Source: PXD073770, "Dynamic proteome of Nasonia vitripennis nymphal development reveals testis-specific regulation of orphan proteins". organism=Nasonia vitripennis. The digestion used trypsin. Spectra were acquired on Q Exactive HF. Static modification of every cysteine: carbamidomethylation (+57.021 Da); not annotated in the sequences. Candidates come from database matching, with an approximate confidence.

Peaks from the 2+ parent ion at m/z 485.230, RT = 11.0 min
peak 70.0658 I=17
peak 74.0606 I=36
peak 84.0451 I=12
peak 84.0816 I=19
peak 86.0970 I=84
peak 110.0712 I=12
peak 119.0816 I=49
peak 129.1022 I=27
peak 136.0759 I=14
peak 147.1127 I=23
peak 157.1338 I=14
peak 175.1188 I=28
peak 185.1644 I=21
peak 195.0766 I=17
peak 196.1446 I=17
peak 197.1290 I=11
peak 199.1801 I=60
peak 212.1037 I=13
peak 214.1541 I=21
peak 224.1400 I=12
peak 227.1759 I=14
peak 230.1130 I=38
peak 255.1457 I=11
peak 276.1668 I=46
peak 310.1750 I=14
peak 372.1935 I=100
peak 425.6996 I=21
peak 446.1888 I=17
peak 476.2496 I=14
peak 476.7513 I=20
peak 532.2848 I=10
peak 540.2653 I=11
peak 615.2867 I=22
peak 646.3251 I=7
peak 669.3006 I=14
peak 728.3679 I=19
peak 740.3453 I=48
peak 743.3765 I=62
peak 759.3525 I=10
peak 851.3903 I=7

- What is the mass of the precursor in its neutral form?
  (m/z − 1.00728) × 2 = 968.445 Da.

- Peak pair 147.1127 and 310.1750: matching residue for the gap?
  The interval measures 163.0623 and matches tyrosine (Y), residue mass 163.0633.

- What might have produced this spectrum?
  TQAEETYK
Confidence in the match: 99%

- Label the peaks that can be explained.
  {"147.1127": "y1 +K", "310.1750": "y2 +Y", "540.2653": "y4 +ET", "740.3453": "y6 +AE", "230.1130": "b2 +TQ", "129.1022": "y1-H2O", "425.6996": "y7-H2O(2+)", "212.1037": "b2-H2O", "74.0606": "a1", "84.0451": "imm. E-H2O", "84.0816": "imm. K-NH3", "136.0759": "imm. Y"}

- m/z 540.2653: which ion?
  The identity of the m/z 540.2653 peak is y4: the last 4 residues (ETYK), charge 1+.

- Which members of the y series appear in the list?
  y1, y2, y4 and y6.